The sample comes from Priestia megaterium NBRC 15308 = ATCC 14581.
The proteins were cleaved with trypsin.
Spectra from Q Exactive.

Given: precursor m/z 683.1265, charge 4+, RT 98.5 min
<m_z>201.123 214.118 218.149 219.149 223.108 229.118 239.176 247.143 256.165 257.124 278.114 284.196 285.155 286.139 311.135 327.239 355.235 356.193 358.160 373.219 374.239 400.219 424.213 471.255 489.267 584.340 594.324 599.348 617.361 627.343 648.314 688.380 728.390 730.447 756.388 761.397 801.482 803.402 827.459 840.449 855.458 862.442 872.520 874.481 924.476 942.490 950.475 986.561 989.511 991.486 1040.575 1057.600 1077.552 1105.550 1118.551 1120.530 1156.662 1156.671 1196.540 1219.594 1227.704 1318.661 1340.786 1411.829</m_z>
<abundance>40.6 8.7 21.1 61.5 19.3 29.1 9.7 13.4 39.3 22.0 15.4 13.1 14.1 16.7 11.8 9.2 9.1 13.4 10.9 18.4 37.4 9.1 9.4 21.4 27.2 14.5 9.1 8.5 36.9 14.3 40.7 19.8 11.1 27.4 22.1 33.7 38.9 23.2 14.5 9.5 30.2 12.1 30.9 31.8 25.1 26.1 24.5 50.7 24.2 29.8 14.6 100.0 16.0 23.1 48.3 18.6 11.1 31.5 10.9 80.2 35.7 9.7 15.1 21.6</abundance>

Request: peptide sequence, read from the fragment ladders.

The precursor, m/z 683.1265 with charge state 4+, has neutral mass 2728.477 Da.

Beginning at water plus a proton (19.018), read the y ions from the C-terminus:
y2 218.149: +199.131 = a gap, perhaps A + K
y(n) 374.239: +156.090 = a gap, perhaps R, or G + V
y(n) 489.267: +115.028 = D
y(n) 617.361: +128.094 = K
y(n) 730.447: +113.086 = L/I
y(n) 801.482: +71.035 = A
y(n) 872.520: +71.038 = A
y(n) 986.561: +114.041 = N
y(n) 1057.600: +71.039 = A
y(n) 1156.671: +99.071 = V
y(n) 1227.704: +71.033 = A
y(n) 1340.786: +113.082 = L/I
y(n) 1411.829: +71.043 = A
Difference between MH+ and the last y ion: 1317.66 = an open gap

The b series goes from the N-terminus, and its starting value is a proton (1.007):
b2 229.118: +228.111 = a gap, perhaps D + L/I, or E + V, or M + P
b3 358.160: +129.042 = E
b5 627.343: +269.183 = a gap, perhaps L/I + R
b6 756.388: +129.045 = E
b7 855.458: +99.070 = V
b8 942.490: +87.032 = S
b9 1105.550: +163.060 = Y
b10 1219.594: +114.044 = N
b11 1318.661: +99.067 = V

The steps fix (228.111 Da)E(269.183 Da)EVSYNVALAVANAALKD(156.090 Da)(199.131 Da), where a mass stands for residues that they leave open. L stands for leucine or isoleucine, which have the same mass.

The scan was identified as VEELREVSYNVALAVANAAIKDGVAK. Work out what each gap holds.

228.111 Da is VE, whose residues add up to 228.111.
269.183 Da is LR, whose residues add up to 269.185.
156.090 Da is GV, whose residues add up to 156.090.
199.131 Da is AK, whose residues add up to 199.132.
Whole peptide: calculated 2728.476 Da, measured 2728.477.

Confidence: very high, 99%
Explained peaks: 218.149 is y2, 374.239 is y4, 489.267 is y5, 617.361 is y6, 730.447 is y7, 801.482 is y8, 872.520 is y9, 986.561 is y10, 1057.600 is y11, 1156.671 is y12, 1227.704 is y13, 1340.786 is y14, 1411.829 is y15, 229.118 is b2, 358.160 is b3, 627.343 is b5, 756.388 is b6, 855.458 is b7, 942.490 is b8, 1105.550 is b9, 1219.594 is b10, 1318.661 is b11, 471.255 is y5-H2O, 599.348 is y6-H2O, 1040.575 is y11-NH3, 924.476 is b8-H2O, 201.123 is a2, 728.390 is a6, 827.459 is a7, 1077.552 is a9, 214.118 is internal NV, 256.165 is internal ALA, 257.124 is internal ANA, 278.114 is internal YN, 284.196 is internal VAL, 285.155 is internal NVA, 355.235 is internal VALA, 356.193 is internal AVAN, 400.219 is internal KDGV
Apparently also in the isolation window: FVEDLIFYYR (2+, m/z 682.85): 247.143 is b2, 648.314 is y4, 761.397 is y5, 874.481 is y6, 989.511 is y7, 1118.551 is y8